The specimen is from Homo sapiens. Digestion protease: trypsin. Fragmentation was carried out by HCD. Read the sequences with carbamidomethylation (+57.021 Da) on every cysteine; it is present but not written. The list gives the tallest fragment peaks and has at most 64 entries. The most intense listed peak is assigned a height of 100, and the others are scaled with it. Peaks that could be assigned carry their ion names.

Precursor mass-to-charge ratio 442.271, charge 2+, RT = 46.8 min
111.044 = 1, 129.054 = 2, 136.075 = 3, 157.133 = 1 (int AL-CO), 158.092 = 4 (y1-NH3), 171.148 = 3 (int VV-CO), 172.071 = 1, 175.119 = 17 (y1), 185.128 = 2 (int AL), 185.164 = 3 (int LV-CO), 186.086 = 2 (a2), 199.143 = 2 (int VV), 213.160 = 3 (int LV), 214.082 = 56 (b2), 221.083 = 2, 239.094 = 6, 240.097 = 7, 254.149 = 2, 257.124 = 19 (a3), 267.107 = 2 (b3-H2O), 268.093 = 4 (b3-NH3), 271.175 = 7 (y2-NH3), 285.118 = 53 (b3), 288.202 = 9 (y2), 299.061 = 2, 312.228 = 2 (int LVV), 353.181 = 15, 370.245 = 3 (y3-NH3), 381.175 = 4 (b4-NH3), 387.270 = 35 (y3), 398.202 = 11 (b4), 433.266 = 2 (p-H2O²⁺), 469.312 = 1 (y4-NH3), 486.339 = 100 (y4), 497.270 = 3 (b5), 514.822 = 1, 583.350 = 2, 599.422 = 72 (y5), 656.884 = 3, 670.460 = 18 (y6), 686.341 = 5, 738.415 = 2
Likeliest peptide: [Acetyl]-GNALVVLR
Confidence: 0.99
Calculated monoisotopic mass: 882.5287 Da
Share of listed intensity explained: 89%
Species: Homo sapiens